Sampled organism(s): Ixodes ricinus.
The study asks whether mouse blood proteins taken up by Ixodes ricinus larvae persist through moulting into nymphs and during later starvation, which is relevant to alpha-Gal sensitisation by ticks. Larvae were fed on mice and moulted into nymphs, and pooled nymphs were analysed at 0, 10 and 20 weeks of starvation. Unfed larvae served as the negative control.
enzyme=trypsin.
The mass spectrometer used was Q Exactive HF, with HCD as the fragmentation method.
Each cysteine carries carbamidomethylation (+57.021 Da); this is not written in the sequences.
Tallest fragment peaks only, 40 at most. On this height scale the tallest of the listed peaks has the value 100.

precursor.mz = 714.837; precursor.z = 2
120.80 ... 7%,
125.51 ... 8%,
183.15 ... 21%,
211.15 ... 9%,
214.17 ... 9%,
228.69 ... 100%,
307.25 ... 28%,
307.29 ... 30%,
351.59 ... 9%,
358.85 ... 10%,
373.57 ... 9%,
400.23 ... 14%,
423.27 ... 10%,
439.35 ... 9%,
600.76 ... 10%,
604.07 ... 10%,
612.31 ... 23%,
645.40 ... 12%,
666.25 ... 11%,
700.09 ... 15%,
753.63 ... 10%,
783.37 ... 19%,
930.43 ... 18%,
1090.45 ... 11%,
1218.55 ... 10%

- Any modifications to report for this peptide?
  The answer is no.

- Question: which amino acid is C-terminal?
  The residue is arginine (R).

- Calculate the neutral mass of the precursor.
  The calculation (m/z − 1.00728) × 2 returns 1427.659 Da.

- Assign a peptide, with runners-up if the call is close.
  PLQCFGNPDQPR, probability 99%

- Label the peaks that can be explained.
  a2 (183.15), b2 (211.15), y3 (400.23), y10-18^2 (600.76), y5 (612.31), y7 (783.37), y8 (930.43), y9 (1090.45), y10 (1218.55)

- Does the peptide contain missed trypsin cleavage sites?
  Zero.

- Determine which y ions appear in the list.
  y3, y5, y7, y8, y9 and y10.

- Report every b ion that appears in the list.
  b2.